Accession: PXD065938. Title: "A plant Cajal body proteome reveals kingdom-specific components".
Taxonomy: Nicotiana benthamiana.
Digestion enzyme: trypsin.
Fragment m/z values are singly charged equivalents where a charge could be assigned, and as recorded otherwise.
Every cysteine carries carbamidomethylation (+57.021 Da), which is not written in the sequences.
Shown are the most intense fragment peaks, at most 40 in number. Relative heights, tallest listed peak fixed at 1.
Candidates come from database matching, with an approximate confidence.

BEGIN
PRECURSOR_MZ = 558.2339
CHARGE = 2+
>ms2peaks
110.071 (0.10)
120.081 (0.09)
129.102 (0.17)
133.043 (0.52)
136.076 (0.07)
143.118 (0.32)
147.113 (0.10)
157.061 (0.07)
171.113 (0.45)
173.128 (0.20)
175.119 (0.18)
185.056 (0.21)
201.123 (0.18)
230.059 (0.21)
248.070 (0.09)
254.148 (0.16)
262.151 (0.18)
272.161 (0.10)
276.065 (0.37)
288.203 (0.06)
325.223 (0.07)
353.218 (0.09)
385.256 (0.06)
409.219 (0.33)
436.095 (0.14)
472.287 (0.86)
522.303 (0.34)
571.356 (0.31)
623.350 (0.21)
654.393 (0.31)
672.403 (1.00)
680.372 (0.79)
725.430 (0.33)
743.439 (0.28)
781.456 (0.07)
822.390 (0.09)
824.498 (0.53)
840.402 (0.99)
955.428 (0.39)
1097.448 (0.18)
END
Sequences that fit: {"CDCGTLFSR": 0.50, "CDCGTIFSR": 0.50}
Leucine and isoleucine cannot be told apart here.
Neutral mass: 1114.453 Da
Fragment ions (first sequence): Imm-F (120.081), a1 (133.043), y1 (175.119), a2 (248.070), internal GTL-H2O (254.148), y2 (262.151), internal GTL (272.161), b2 (276.065), y3 (409.219), b3 (436.095), y4 (522.303), y5 (623.350), y6 (680.372), y7-H2O (822.390), y7 (840.402), y8 (955.428)